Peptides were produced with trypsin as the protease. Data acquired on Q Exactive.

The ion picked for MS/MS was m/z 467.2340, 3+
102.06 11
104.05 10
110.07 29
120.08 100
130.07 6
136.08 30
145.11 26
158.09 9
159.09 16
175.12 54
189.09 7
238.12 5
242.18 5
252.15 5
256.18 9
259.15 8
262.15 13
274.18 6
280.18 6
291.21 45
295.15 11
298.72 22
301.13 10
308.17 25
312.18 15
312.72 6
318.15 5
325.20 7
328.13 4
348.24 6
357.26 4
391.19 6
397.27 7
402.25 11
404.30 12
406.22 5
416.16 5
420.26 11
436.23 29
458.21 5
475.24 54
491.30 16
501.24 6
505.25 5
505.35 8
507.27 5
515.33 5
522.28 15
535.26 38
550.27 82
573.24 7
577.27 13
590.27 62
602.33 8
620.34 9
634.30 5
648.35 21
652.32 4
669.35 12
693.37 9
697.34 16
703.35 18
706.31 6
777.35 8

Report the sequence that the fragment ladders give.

Converting the precursor at m/z 467.2340 (3+) to neutral mass gives 1398.680 Da.

y ladder, read from the C-terminal end, beginning with water plus a proton (19.018):
y1 175.12: +156.10 = R
y2 312.18: +137.06 = H
y3 475.24: +163.06 = Y
y4 590.27: +115.03 = D
y5 703.35: +113.08 = L/I
From: last y ion; to: whole peptide (MH+); difference: 696.34 = an unresolved gap

b series, N-terminal end first, starting from the mass of a proton (1.007):
b1 308.17: +307.16 = Y with the terminal +144.10
b2 436.23: +128.06 = Q
b3 550.27: +114.04 = N
b4 697.34: +147.07 = F

The match is (itraq4)-YQNFLDYHR (calculated mass 1398.680 Da). Telling L from I takes more than these masses.

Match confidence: 99%
Labelled peaks: {"110.07": "H immonium", "120.08": "F immonium", "136.08": "Y immonium", "145.11": "intact tag", "158.09": "y1-NH3", "175.12": "y1", "238.12": "y3²⁺", "280.18": "a1", "295.15": "y2-NH3", "301.13": "internal-YH", "308.17": "b1", "312.18": "y2", "416.16": "internal-DYH", "436.23": "b2", "458.21": "y3-NH3", "475.24": "y3", "522.28": "a3", "550.27": "b3", "573.24": "y4-NH3", "590.27": "y4", "669.35": "a4", "697.34": "b4", "703.35": "y5"}